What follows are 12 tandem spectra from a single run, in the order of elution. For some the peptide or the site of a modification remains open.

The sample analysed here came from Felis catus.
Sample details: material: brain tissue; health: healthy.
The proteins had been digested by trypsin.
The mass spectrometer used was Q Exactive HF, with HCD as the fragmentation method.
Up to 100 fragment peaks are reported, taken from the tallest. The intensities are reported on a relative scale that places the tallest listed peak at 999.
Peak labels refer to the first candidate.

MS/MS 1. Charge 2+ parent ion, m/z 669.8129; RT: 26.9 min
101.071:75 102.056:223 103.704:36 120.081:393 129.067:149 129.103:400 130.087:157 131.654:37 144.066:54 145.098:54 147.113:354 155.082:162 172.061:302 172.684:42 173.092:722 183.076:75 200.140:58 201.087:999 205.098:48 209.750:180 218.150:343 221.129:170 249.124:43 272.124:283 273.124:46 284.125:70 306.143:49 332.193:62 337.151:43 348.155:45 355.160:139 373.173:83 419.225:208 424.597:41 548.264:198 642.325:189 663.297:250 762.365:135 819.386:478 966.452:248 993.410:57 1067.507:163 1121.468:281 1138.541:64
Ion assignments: none
Top candidate: no peptide assigned
Measured neutral mass: 1337.611 Da

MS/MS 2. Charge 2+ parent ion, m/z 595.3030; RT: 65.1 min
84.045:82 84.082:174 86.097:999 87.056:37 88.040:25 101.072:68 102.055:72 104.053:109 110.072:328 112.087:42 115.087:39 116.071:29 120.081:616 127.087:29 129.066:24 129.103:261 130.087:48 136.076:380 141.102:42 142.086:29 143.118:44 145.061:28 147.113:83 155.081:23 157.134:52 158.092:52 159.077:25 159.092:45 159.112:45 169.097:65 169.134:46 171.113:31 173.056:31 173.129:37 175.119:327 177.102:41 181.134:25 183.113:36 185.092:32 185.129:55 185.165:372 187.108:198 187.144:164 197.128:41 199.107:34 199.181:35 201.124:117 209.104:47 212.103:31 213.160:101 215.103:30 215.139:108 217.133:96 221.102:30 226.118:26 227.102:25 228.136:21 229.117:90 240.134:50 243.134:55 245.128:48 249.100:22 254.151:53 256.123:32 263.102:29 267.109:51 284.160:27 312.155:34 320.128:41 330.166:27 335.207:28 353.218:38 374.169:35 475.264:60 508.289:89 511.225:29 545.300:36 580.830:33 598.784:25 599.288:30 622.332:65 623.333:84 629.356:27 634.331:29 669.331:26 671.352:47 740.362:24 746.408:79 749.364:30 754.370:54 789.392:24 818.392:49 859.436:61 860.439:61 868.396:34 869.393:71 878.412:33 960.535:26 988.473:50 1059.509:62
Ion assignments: none
Top candidate: not identified
Measured neutral mass: 1188.591 Da

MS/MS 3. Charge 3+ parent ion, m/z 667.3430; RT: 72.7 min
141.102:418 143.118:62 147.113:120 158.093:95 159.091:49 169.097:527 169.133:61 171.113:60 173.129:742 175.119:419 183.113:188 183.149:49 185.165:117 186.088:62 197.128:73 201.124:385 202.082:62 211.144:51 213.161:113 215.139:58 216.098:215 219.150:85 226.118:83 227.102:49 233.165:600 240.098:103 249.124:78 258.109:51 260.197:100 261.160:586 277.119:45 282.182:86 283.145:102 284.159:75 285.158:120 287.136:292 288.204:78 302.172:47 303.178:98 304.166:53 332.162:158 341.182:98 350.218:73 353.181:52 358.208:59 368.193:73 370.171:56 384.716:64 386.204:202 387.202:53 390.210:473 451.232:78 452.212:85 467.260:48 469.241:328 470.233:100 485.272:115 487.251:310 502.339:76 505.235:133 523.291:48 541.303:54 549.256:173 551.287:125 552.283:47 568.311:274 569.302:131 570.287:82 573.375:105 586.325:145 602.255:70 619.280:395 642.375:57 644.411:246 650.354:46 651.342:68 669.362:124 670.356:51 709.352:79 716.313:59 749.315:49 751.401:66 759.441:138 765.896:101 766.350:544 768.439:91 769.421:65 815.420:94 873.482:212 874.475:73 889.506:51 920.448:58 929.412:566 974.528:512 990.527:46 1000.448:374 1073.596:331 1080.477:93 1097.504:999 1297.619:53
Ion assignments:
mz,ion
158.093,y1-NH3
175.119,y1
240.098,b2-H2O
258.109,b2
288.204,y2
353.181,b3-H2O
709.352,y12(2+)
765.896,y13(2+)
815.420,y14(2+)
Top candidate: EQLVLATEGLEEEDRLR [tentative, 60%]
Measured neutral mass: 1999.007 Da

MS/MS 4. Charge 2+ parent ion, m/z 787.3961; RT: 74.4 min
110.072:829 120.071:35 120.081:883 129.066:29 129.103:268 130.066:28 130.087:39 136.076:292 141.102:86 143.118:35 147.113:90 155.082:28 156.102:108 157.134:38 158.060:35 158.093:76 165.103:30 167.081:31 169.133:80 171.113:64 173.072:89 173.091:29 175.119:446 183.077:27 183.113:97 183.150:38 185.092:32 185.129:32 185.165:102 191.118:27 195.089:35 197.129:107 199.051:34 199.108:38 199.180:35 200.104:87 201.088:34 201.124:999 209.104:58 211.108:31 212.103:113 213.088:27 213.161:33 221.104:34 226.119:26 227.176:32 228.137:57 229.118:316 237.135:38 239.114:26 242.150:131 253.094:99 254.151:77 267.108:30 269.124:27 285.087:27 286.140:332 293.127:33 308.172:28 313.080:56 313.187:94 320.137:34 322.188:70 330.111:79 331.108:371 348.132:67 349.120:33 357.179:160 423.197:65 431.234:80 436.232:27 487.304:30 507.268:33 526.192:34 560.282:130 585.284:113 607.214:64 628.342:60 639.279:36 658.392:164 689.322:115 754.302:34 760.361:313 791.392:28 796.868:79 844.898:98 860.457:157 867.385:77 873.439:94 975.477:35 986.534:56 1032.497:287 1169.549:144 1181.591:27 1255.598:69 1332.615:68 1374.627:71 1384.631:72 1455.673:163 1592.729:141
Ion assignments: none
Top candidate: unassigned
Measured neutral mass: 1572.778 Da

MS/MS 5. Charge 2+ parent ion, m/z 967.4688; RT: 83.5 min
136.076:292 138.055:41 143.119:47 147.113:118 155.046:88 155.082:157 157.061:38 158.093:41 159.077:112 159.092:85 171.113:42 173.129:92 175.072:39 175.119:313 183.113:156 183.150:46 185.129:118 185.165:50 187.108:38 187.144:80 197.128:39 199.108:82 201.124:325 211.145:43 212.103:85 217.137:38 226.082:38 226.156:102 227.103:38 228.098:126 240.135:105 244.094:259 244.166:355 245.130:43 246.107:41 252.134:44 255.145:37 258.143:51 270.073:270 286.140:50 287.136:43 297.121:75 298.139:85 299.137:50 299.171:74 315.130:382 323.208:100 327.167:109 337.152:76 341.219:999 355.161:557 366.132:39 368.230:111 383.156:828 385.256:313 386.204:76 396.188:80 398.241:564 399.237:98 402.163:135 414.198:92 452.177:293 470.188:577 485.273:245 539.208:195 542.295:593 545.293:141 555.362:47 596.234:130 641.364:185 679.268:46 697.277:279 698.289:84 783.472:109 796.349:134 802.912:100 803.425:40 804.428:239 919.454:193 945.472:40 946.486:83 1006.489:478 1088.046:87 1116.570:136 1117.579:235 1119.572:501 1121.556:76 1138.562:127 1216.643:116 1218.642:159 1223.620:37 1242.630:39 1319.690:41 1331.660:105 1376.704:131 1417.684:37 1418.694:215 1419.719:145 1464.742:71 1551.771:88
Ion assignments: none
Top candidate: unassigned
Measured neutral mass: 1932.923 Da

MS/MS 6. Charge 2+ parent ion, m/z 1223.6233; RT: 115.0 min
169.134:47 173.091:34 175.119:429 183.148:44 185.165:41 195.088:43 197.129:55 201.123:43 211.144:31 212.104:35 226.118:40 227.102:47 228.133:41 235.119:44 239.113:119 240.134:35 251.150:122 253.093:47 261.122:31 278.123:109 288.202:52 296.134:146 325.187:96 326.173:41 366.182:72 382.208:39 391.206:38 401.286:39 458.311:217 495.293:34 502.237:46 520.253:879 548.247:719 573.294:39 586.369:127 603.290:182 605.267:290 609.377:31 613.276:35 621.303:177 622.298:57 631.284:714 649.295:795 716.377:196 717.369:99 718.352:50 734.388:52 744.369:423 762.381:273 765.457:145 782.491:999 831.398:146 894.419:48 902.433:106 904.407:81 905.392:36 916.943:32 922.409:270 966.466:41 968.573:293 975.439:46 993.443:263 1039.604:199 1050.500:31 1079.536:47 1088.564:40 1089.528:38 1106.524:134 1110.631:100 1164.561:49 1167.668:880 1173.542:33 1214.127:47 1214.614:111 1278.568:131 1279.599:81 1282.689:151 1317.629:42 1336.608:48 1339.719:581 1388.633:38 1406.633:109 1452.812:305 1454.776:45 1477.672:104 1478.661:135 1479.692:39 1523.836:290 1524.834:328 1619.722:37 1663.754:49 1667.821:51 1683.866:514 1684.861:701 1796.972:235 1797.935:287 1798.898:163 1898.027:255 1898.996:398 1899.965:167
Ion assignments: none
Top candidate: unassigned
Measured neutral mass: 2445.232 Da

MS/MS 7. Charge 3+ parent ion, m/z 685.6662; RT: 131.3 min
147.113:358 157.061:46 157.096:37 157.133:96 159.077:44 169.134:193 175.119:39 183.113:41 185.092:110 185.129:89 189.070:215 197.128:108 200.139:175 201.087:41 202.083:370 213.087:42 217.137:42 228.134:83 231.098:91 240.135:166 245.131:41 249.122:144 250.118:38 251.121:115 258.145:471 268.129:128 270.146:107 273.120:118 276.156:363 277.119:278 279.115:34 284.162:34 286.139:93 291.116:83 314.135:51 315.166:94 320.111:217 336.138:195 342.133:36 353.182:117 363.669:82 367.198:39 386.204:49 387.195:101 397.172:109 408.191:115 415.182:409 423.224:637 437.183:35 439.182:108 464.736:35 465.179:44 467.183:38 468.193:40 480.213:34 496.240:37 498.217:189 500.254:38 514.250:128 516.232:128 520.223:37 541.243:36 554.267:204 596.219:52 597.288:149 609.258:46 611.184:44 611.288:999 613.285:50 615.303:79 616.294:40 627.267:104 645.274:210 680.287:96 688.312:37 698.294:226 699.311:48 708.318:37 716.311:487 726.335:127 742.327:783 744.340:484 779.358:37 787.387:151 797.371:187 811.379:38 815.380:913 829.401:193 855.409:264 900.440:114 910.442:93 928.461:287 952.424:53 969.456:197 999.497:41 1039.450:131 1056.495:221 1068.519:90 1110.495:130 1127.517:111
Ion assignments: none
Top candidate: no reliable match
Measured neutral mass: 2053.977 Da

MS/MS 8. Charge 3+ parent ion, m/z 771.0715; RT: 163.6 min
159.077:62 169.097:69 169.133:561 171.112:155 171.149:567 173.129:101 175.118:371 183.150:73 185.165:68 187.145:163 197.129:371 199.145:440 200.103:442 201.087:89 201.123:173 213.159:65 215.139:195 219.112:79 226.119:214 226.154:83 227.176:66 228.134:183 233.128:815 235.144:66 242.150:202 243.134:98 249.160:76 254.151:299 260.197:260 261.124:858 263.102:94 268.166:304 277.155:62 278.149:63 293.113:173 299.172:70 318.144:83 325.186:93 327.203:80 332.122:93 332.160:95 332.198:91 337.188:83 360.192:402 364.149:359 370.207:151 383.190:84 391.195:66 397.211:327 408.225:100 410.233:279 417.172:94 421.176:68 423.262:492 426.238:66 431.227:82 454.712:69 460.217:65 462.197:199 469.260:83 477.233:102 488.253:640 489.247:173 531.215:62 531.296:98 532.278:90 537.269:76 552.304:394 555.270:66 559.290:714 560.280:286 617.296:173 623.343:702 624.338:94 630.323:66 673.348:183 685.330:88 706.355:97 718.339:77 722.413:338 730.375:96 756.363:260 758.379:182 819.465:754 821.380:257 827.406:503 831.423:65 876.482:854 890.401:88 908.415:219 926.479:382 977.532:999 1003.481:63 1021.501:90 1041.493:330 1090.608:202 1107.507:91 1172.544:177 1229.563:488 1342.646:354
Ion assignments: none
Top candidate: unknown
Measured neutral mass: 2310.193 Da

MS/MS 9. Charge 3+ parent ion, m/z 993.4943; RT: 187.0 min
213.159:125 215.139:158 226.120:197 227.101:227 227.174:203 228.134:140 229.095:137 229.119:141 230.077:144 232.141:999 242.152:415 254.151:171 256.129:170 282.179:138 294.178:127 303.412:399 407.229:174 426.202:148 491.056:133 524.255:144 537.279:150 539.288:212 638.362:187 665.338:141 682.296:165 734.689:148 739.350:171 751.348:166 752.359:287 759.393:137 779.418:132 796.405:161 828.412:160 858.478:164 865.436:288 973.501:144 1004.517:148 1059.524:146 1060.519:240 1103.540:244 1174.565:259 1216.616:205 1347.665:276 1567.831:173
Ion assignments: none
Top candidate: unassigned
Measured neutral mass: 2977.461 Da

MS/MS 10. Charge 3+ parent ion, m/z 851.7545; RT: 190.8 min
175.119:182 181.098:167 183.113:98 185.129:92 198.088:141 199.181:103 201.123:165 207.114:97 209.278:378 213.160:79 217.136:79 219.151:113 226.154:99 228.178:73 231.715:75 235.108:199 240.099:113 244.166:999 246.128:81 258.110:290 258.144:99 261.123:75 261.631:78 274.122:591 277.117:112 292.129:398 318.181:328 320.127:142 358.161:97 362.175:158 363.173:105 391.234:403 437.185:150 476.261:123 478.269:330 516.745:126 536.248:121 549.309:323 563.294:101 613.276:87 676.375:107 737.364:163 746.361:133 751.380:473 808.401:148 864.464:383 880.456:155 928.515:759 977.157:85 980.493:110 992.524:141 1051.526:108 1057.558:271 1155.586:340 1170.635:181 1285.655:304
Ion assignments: none
Top candidate: unknown
Measured neutral mass: 2552.242 Da
Seems to contain ions of: LC[+57.0215]YVALDFEQEMATAASSSSLEK, charge 3, m/z 850.72; its peaks: b2 274.122, b3 437.185, y7 737.364, y8 808.401, y10 980.493, y11 1051.526

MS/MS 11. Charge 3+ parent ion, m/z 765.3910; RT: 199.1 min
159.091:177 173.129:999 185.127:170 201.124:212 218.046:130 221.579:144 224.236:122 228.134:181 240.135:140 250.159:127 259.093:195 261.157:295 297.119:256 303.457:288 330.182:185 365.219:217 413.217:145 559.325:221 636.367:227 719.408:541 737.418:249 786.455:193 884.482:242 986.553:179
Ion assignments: none
Top candidate: no confident match
Measured neutral mass: 2293.151 Da

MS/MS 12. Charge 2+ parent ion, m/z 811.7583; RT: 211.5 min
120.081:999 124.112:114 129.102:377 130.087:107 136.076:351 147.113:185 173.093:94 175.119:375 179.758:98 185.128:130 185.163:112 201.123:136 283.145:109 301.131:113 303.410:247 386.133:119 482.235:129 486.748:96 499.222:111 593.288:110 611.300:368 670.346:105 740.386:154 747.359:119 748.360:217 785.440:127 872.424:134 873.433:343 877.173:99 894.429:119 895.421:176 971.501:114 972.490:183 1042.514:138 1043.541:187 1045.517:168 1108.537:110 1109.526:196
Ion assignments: none
Top candidate: no reliable match
Measured neutral mass: 1621.502 Da